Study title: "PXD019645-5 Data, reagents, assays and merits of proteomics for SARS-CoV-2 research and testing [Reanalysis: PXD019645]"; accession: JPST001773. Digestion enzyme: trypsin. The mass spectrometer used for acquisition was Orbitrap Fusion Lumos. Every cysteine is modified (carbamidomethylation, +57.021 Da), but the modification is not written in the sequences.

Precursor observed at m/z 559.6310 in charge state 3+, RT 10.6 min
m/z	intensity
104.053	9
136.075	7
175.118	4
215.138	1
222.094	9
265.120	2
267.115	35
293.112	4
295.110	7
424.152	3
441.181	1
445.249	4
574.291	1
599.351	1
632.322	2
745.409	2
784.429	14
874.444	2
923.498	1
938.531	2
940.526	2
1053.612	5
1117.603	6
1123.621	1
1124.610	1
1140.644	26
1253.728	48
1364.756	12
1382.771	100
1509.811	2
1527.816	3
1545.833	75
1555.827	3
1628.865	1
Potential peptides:
1. MYELSLRPIEGNVR: high
PTMs: none
Molecular formula: C73H121N21O22S
Matched intensity: 92%
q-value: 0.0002
Neutral mass: 1675.871 Da
Residues whose order the peaks leave open: P8-I9, G11-V13
Interpreted peaks: imm(M) 104.053 | imm(Y) 136.075 | y1+ 175.118 | YE-CO internal 265.120 | a2+ 267.115 | YE internal 293.112 | b2+ 295.110 | b3+ 424.152 | y4+ 445.249 | y5+ 574.291 | y7+ 784.429 | y8-NH3+ 923.498 | y8+ 940.526 | y9+ 1053.612 | y10-NH3+ 1123.621 | y10+ 1140.644 | y11+ 1253.728 | y12-H2O+ 1364.756 | y12+ 1382.771 | y13-H2O+ 1527.816 | y13+ 1545.833